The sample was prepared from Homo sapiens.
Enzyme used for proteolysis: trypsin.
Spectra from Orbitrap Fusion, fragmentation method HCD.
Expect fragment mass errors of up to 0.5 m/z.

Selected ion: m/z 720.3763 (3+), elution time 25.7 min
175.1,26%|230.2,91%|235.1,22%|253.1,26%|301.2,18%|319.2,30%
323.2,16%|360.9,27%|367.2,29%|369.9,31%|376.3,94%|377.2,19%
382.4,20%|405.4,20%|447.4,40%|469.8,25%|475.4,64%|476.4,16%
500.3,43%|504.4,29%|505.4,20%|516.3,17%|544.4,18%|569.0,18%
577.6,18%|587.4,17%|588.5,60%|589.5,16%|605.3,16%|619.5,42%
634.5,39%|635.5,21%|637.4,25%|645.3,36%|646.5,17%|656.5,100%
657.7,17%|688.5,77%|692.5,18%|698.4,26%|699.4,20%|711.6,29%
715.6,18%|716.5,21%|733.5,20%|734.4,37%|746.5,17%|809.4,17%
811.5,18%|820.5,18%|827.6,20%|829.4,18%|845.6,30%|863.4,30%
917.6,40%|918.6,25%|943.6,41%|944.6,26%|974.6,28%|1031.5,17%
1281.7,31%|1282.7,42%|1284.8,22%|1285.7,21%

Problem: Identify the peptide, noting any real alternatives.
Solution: (tmt)-AAQHTAESEC(cam)EQLVK(tmt) - 99%

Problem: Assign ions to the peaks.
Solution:
376.3: y1
475.4: y2
588.5: y3
716.5: y4
845.6: y5
711.6: y10 2+
301.2: b1
500.3: b3
637.4: b4
319.2: b4 2+
369.9: b5 2+
809.4: b6
405.4: b6 2+
469.8: b7 2+
698.4: y4-H2O
827.6: y5-H2O
504.4: b8-H2O 2+
569.0: b9-H2O 2+
377.2: y1 13C
476.4: y2 13C
589.5: y3 13C

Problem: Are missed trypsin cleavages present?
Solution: The peptide contains none.

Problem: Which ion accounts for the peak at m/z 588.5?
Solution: m/z 588.5, ion y3, the last 3 residues (LVK), charge 1+.

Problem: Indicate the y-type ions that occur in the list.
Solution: y1, y2, y3, y4, y5 and y10.